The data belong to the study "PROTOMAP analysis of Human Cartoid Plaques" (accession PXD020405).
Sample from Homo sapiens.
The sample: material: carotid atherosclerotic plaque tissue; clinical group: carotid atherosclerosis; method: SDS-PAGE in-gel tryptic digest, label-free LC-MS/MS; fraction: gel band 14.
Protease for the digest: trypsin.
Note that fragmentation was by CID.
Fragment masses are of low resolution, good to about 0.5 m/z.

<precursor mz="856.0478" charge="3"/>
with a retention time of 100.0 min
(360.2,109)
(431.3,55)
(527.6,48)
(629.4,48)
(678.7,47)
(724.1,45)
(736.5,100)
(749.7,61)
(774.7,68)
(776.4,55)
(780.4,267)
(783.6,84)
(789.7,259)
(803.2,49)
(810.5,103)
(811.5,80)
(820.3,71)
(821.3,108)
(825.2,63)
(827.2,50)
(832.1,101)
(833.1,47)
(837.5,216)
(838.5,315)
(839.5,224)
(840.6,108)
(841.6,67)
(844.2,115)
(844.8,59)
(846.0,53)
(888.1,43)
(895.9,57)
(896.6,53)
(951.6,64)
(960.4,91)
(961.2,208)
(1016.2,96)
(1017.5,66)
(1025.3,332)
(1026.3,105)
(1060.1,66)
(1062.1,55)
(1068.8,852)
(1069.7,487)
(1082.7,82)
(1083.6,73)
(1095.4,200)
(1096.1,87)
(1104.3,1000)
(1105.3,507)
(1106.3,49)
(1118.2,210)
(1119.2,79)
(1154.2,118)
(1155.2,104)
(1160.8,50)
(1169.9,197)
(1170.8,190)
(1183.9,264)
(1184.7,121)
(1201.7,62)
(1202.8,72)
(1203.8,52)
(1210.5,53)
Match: [+27.9949]-SLMASEEEYSTKEDKYEEEIK (0.65) / S[+27.9949]LMASEEEYSTKEDKYEEEIK (0.15) / SLMAS[+27.9949]EEEYSTKEDKYEEEIK (0.05)
Measured neutral mass: 2565.122 Da
Peak identities under the best match:
y6 810.5
y14 2+ 895.9
y17 2+ 1068.8
y18 2+ 1104.3
y18 3+ 736.5
y19 2+ 1169.9
y19 3+ 780.4
b3 360.2
b4 431.3
b7 776.4
b19 2+ 1154.2
b16 2+ or y15 2+ 960.4
b17-H2O 2+ or y16-H2O 2+ 1016.2
y16 2+ or b17 2+ 1025.3